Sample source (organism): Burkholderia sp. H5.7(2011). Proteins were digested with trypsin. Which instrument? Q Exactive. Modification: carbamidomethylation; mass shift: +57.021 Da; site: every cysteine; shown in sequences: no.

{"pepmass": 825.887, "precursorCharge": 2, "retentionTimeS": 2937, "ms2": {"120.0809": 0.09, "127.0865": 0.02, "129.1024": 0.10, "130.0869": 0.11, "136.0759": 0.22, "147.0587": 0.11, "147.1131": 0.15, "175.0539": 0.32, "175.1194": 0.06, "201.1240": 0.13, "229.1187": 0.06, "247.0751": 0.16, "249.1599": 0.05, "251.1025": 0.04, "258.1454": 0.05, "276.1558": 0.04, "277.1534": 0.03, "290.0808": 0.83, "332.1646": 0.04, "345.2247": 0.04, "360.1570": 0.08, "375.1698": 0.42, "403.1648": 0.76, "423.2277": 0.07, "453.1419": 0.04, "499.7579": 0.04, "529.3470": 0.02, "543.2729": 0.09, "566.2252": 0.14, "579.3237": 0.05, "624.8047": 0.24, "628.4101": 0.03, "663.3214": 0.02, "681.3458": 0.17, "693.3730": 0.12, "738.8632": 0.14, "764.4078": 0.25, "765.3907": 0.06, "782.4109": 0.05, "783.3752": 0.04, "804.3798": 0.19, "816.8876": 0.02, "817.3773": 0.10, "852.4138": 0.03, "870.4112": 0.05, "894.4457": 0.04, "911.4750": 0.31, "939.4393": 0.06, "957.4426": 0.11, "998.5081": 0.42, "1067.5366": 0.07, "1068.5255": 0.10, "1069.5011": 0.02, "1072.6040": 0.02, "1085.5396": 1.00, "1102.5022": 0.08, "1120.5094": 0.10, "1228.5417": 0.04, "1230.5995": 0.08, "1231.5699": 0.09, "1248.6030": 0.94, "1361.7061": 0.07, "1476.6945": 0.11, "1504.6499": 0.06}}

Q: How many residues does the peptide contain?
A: A total of 13 residues.

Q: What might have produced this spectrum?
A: (+43.01)-MDIYSSFANRFEK
Confidence: 0.90
Runners-up: n/a

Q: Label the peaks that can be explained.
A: imm F at 120.0809, y1-H2O at 129.1024, y1-NH3 at 130.0869, imm Y at 136.0759, a1 at 147.0587, y1 at 147.1131, b1 at 175.0539, internal DI-CO at 201.1240, internal DI at 229.1187, internal IY-CO at 249.1599, internal YS at 251.1025, y2-H2O at 258.1454, y2 at 276.1558, internal IY at 277.1534, b2 at 290.0808, a3 at 375.1698, b3 at 403.1648, y3 at 423.2277, y8²⁺ at 499.7579, y9²⁺ at 543.2729, b4 at 566.2252, y4 at 579.3237, y10²⁺ at 624.8047, y11²⁺ at 681.3458, y5 at 693.3730, y12²⁺ at 738.8632, y6 at 764.4078, precursor-NH3²⁺ at 817.3773, y7-NH3 at 894.4457, y7 at 911.4750, y8 at 998.5081, y9-H2O at 1067.5366, y9 at 1085.5396, b10 at 1228.5417, y10-H2O at 1230.5995, y10-NH3 at 1231.5699, y10 at 1248.6030, b12 at 1504.6499

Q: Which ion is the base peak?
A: It is y9 at m/z 1085.5396: the last 9 residues (SSFANRFEK), charge 1+.

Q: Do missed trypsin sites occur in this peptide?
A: Cleavage did not occur after R10; the total is 1.

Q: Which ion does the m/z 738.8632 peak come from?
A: The peak at m/z 738.8632 is y12²⁺: the last 12 residues (DIYSSFANRFEK), charge 2+.